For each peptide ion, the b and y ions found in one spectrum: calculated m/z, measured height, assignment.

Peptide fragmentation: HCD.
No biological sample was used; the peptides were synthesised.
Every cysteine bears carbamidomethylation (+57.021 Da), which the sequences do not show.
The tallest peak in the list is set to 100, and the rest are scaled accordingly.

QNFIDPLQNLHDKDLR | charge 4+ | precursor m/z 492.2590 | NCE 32
> 175.119  9 [y1]
> 243.109  16 [b2]
> 288.203  100 [y2]
> 390.177  16 [b3]
> 392.209  9 [y6 2+]
> 403.230  5 [y3]
> 448.751  5 [y7 2+]
> 450.249  20 [y11 3+]
> 488.592  1 [y12 3+]
> 503.261  7 [b4]
> 505.773  14 [y8 2+]
> 531.325  8 [y4]
> 569.802  31 [y9 2+]
> 618.288  20 [b5]
> 626.344  17 [y10 2+]
> 646.352  13 [y5]
> 674.870  21 [y11 2+]
> 715.341  6 [b6]
> 732.384  4 [y12 2+]
> 783.411  13 [y6]
> 828.425  1 [b7]
> 896.495  5 [y7]
> 1010.538  3 [y8]

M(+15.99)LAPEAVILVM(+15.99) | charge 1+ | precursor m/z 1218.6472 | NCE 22
> 261.127  1 [b2]
> 265.122  1 [y2]
> 332.164  3 [b3]
> 378.206  2 [y3]
> 491.290  7 [y4]
> 558.259  3 [b5]
> 590.358  4 [y5]
> 629.296  9 [b6]
> 661.395  4 [y6]
> 728.365  51 [b7]
> 841.449  78 [b8]
> 887.491  44 [y8]
> 954.533  76 [b9]
> 958.528  8 [y9]
> 1053.601  100 [b10]

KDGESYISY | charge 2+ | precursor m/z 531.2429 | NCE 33
> 182.081  100 [y1]
> 244.129  8 [b2]
> 269.113  86 [y2]
> 301.151  2 [b3]
> 430.193  8 [b4]
> 440.706  3 [b8 2+]
> 517.225  11 [b5]
> 680.289  42 [b6]
> 793.373  24 [b7]
> 880.405  7 [b8]

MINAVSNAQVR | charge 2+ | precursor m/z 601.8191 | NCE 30
> 175.119  8 [y1]
> 245.132  28 [b2]
> 274.187  5 [y2]
> 359.175  31 [b3]
> 387.217  2 [y7 2+]
> 402.246  3 [y3]
> 430.212  26 [b4]
> 473.283  6 [y4]
> 479.757  1 [y9 2+]
> 529.280  3 [b5]
> 587.326  13 [y5]
> 674.358  100 [y6]
> 773.426  54 [y7]
> 844.464  30 [y8]
> 958.506  81 [y9]
> 1071.591  3 [y10]

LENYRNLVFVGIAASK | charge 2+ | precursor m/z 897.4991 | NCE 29
> 147.113  100 [y1]
> 234.145  100 [y2]
> 305.182  67 [y3]
> 376.219  67 [y4]
> 546.325  67 [y6]
> 653.351  67 [b11 2+]
> 709.893  33 [b12 2+]
> 792.461  33 [y8]
> 1002.537  100 [b8]
> 1149.605  67 [b9]
> 1248.674  100 [b10]
> 1305.695  100 [b11]
> 1489.816  33 [b13]
> 1560.853  67 [b14]

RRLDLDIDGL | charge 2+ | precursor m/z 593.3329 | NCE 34
> 132.102  4 [y1]
> 189.123  6 [y2]
> 304.150  3 [y3]
> 313.210  2 [b2]
> 327.706  3 [b5 2+]
> 385.219  100 [b6 2+]
> 417.234  1 [y4]
> 441.761  5 [b7 2+]
> 499.275  86 [b8 2+]
> 527.786  8 [b9 2+]
> 541.320  7 [b4]
> 645.345  1 [y6]
> 769.432  3 [b6]

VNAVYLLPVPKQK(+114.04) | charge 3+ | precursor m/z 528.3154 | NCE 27
> 214.119  13 [b2]
> 261.156  1 [y1]
> 285.156  16 [b3]
> 307.685  11 [y4 2+]
> 384.224  4 [b4]
> 389.214  4 [y2]
> 405.745  20 [y6 2+]
> 462.287  7 [y7 2+]
> 517.309  2 [y3]
> 547.287  7 [b5]
> 600.361  2 [y9 2+]
> 614.362  100 [y4]
> 660.372  21 [b6]
> 685.414  1 [y11 2+]
> 713.430  5 [y5]
> 773.456  16 [b7]
> 810.483  65 [y6]
> 870.508  1 [b8]
> 923.567  4 [y7]
> 1036.651  1 [y8]

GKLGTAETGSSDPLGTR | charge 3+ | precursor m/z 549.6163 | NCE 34
> 175.119  10 [y1]
> 186.124  10 [b2]
> 272.166  33 [y5 2+]
> 276.167  1 [y2]
> 299.208  3 [b3]
> 333.188  27 [y3]
> 356.229  2 [b4]
> 408.217  1 [b9 2+]
> 446.272  22 [y4]
> 457.277  2 [b5]
> 528.314  4 [b6]
> 543.325  100 [y5]
> 657.357  9 [b7]
> 658.352  12 [y6]
> 745.384  12 [y7]
> 758.404  4 [b8]
> 815.426  6 [b9]
> 832.416  7 [y8]
> 889.437  8 [y9]
> 902.458  3 [b10]
> 989.490  2 [b11]
> 990.485  3 [y10]
> 1104.517  6 [b12]

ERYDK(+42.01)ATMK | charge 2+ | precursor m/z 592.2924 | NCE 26
> 147.113  67 [y1]
> 278.153  50 [y2]
> 286.151  6 [b2]
> 379.201  25 [y3]
> 450.238  7 [y4]
> 453.719  20 [b7 2+]
> 527.771  100 [y8 2+]
> 564.241  51 [b4]
> 620.344  55 [y5]
> 734.347  26 [b5]
> 735.371  4 [y6]
> 805.384  39 [b6]
> 898.434  21 [y7]
> 906.432  91 [b7]
> 1037.472  89 [b8]

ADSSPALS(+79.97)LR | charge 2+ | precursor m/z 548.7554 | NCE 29
> 175.119  12 [y1]
> 187.071  41 [b2]
> 274.103  14 [b3]
> 288.203  16 [y2]
> 320.165  7 [y5 2+]
> 361.135  9 [b4]
> 368.691  87 [y6 2+]
> 412.207  7 [y7 2+]
> 455.201  9 [y3]
> 568.285  5 [y4]
> 639.323  14 [y5]
> 736.375  100 [y6]
> 823.407  10 [y7]
> 910.439  15 [y8]

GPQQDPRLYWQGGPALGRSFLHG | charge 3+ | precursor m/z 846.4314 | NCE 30
> 155.081  10 [b2]
> 213.098  45 [y2]
> 283.140  8 [b3]
> 326.182  3 [y3]
> 411.199  6 [b4]
> 526.226  27 [b5]
> 527.793  15 [y10 2+]
> 556.304  8 [y11 2+]
> 584.815  8 [y12 2+]
> 621.307  6 [b10 2+]
> 685.336  5 [b11 2+]
> 713.847  6 [b12 2+]
> 716.384  6 [y6]
> 742.357  10 [b13 2+]
> 773.405  15 [y7]
> 886.489  16 [y8]
> 1006.534  100 [y18 2+]
> 1054.579  19 [y10]
> 1055.527  21 [b9]
> 1106.556  11 [b20 2+]
> 1111.601  8 [y11]
> 1128.077  6 [y20 2+]
> 1163.098  47 [b21 2+]
> 1168.622  26 [y12]
> 1192.106  11 [y21 2+]
> 1241.606  6 [b10]
> 1296.681  5 [y13]
> 1369.665  6 [b11]
> 1483.708  6 [b13]

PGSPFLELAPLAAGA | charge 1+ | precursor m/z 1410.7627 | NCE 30
> 242.114  16 [b3]
> 486.235  38 [b5]
> 499.287  43 [y6]
> 570.325  16 [y7]
> 599.319  41 [b6]
> 728.361  83 [b7]
> 841.445  56 [b8]
> 912.483  100 [b9]
> 1009.535  10 [b10]
> 1122.619  16 [b11]
> 1193.656  11 [b12]

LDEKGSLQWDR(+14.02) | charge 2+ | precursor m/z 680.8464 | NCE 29
> 189.135  15 [y1]
> 229.118  15 [b2]
> 304.162  5 [y2]
> 358.161  7 [b3]
> 486.256  2 [b4]
> 490.241  9 [y3]
> 502.270  29 [y8 2+]
> 543.277  3 [b5]
> 566.791  66 [y9 2+]
> 618.299  14 [y4]
> 624.304  21 [y10 2+]
> 630.309  2 [b6]
> 731.383  11 [y5]
> 743.393  2 [b7]
> 818.416  15 [y6]
> 871.452  2 [b8]
> 875.437  100 [y7]
> 1003.532  11 [y8]
> 1132.575  6 [y9]
> 1172.558  7 [b10]